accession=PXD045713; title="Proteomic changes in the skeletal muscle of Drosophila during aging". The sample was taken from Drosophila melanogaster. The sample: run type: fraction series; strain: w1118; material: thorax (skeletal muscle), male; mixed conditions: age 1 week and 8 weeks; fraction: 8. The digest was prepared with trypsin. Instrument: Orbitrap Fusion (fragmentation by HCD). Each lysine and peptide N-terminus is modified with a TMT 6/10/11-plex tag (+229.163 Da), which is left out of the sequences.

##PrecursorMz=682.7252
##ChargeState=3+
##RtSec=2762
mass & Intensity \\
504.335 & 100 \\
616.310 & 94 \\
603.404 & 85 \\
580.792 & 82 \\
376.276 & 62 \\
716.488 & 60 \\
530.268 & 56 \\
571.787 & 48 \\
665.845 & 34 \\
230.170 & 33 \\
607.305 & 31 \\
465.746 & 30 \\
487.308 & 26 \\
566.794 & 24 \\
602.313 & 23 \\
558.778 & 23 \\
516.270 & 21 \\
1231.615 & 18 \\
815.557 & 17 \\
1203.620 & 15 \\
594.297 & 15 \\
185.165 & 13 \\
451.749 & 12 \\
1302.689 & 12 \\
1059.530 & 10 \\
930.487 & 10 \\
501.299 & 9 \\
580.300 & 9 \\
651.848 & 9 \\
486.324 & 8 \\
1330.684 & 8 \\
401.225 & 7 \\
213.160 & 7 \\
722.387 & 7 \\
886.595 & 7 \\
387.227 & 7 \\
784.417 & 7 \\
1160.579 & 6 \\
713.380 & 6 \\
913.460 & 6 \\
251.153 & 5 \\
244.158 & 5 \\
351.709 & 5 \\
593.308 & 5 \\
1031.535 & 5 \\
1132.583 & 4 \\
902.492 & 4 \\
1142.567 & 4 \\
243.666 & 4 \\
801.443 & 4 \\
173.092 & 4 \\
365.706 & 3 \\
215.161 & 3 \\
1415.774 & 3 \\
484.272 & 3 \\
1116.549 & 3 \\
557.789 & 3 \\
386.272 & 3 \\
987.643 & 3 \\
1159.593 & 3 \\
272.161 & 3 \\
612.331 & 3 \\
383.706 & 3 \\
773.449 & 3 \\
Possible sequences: {"RDQTAEETAVLVQK": "99%"}
Mods: only the fixed ones
Elemental formula: C82[13C]8H154N22[15N]2O29
Monoisotopic mass: 2045.1523 Da
Share of listed intensity explained: 85%
Bonds covered: 12 of 13
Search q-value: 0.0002
Residues whose order the peaks leave open: Q3-T4
Fragment matches: {"y1": 376.28, "y2": 504.34, "y3": 603.40, "y4": 716.49, "y5": 815.56, "y6": 886.60, "y7": 987.64, "b1": 386.27, "b2": 501.30, "b2^2": 251.15, "b4^2": 365.71, "b5": 801.44, "b5^2": 401.23, "b6": 930.49, "b6^2": 465.75, "b7": 1059.53, "b7^2": 530.27, "b8": 1160.58, "b8^2": 580.79, "b9": 1231.62, "b9^2": 616.31, "b10": 1330.68, "b10^2": 665.85, "b11^2": 722.39, "y2-H2O": 486.32, "y2-NH3": 487.31, "y2-NH3^2": 244.16, "b2-NH3": 484.27, "b3-NH3": 612.33, "b4-NH3": 713.38, "b5-NH3": 784.42, "b6-NH3": 913.46, "b8-H2O": 1142.57, "b8-H2O^2": 571.79, "b9-H2O^2": 607.31, "a5": 773.45, "a6": 902.49, "a7": 1031.54, "a8": 1132.58, "a9": 1203.62, "a10": 1302.69, "internal TA": 173.09, "internal VL-CO": 185.17, "internal VL": 213.16, "internal TAV": 272.16, "intact tag": 230.17}